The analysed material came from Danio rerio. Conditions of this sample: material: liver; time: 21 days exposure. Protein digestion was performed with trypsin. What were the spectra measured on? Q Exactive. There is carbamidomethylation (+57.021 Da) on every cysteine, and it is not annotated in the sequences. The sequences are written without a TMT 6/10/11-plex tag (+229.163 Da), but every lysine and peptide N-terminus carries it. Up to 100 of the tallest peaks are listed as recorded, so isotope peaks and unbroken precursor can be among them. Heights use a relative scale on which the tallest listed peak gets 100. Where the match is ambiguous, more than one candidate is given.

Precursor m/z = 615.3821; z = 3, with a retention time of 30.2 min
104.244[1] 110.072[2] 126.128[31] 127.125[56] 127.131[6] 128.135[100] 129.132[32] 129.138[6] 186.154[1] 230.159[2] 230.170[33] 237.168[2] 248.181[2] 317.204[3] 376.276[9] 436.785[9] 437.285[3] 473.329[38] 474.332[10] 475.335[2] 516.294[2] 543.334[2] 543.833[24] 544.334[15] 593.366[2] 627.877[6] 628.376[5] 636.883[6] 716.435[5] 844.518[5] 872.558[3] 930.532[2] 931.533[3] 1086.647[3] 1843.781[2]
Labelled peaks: 128.135 (reporter ion); 127.125 (reporter ion); 473.329 (y2); 230.170 (tag ion); 129.132 (reporter ion); 126.128 (reporter ion); 543.833 (b6^2); 544.334 (b6^2 iso1); 474.332 (y2 iso1); 436.785 (b4^2); 376.276 (y1); 127.131 (reporter ion); 636.883 (b8^2); 129.138 (reporter ion); 627.877 (b8-H2O^2); 628.376 (b8-H2O^2 iso1); 872.558 (b4); 437.285 (b4^2 iso1); 593.366 (b7^2); 237.168 (y2^2); 475.335 (y2 iso2)
Putative peptide: LKGDVDVSVPK
Conf.: almost certain, 99%
Calculated mass: 1843.1387 Da; Precursor mass error: -7.7 ppm; Explained intensity: 92%; Cleavages seen: 6 of 10; Protein: AHNAK nucleoprotein (ahnak, F1QZ50); Taxon: Danio rerio; Neutral mass: 1843.124 Da